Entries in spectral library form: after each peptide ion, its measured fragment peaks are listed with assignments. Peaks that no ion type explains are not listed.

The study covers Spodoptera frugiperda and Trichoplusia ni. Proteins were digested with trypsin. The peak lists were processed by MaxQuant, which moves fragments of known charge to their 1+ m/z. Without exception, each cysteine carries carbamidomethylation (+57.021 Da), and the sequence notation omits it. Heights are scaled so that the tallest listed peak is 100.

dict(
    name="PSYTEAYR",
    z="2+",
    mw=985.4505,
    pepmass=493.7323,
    masses=[136.076,157.097,167.081,175.119,185.092,302.137,321.156,330.145,348.159,392.191,409.219,485.225,538.263,639.311,784.357,802.375,871.399,889.406],
    heights=[9.0,17.3,4.7,4.9,15.9,1.6,2.9,2.9,1.1,1.0,9.3,1.3,9.3,29.7,1.3,53.8,9.7,100.0],
    annotation=["immonium Y","a_2","b_2-H2O","y_1","b_2","TEA internal","y_2-NH3","b_3-H2O","b_3","y_3-NH3","y_3","precursor-NH3^2","y_4","y_5","y_6-H2O","y_6","y_7-H2O","y_7"]
)
P(correct): 99%

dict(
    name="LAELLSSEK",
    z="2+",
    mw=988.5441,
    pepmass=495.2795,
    masses=[129.102,130.087,147.113,157.134,173.093,185.129,201.088,201.124,215.140,243.135,258.146,276.156,314.171,314.208,338.210,345.176,356.219,363.188,399.263,417.197,427.256,432.211,450.220,545.295,563.308,676.388,787.418,805.432,858.462,876.468],
    heights=[5.2,1.8,7.9,47.9,1.5,41.9,5.0,1.2,4.3,5.8,2.8,3.9,24.5,1.3,1.7,1.2,1.2,12.4,1.3,1.1,3.8,3.3,42.0,1.6,45.5,39.6,17.6,100.0,4.8,78.3],
    annotation=["y_1-H2O","y_1-NH3","y_1","a_2","AE-CO internal","b_2","AE internal","LS internal","EL-CO internal","EL internal","y_2-H2O","y_2","b_3","LLS internal","ELL-H2O internal","y_3-H2O","ELL internal","y_3","a_4","LSSE internal","b_4","y_4-H2O","y_4","y_5-H2O","y_5","y_6","y_7-H2O","y_7","y_8-H2O","y_8"]
)
P(correct): 99%

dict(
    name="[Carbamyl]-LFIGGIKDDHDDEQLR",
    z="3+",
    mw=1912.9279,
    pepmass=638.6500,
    masses=[120.081,129.102,157.098,175.119,228.135,233.166,244.131,261.160,288.203,304.166,416.260,514.227,545.307,626.780,660.334,720.846,721.341,775.359,912.416,1002.516,1027.447,1142.470,1270.573,1479.682,1497.697,1592.772,1610.777,1757.854],
    heights=[17.9,16.3,11.4,3.9,1.8,9.8,1.2,4.9,4.2,12.1,1.6,1.5,3.7,1.5,5.0,4.3,5.2,10.5,11.7,1.3,7.7,18.0,19.4,7.0,100.0,3.5,49.9,29.9],
    annotation=["immonium F","a_1","b_1","y_1","IGG internal","FI-CO internal","KD internal","FI internal","y_2","b_2","y_3","y_8^2","y_4","y_10-H2O^2","y_5","y_12^2","y_12^2+i","y_6","y_7","b_9","y_8","y_9","y_10","y_13-H2O","y_13","y_14-H2O","y_14","y_15"]
)
P(correct): 85%

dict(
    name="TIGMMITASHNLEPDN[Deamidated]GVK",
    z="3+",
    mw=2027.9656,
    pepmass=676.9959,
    masses=[129.103,143.119,147.114,171.113,187.144,215.141,272.163,303.204,418.233,630.313,739.865,759.351,819.403,907.917,1123.548,1382.649],
    heights=[6.1,4.5,5.6,4.6,100.0,20.4,6.3,5.3,4.8,35.3,5.3,6.3,23.2,13.5,13.2,6.9],
    annotation=["y_1-H2O","IG-CO internal","y_1","IG internal","a_2","b_2","b_3","y_3","y_4","y_6","b_14-H2O^2","y_7","b_8","y_17^2","y_10","y_13"]
)
P(correct): 98%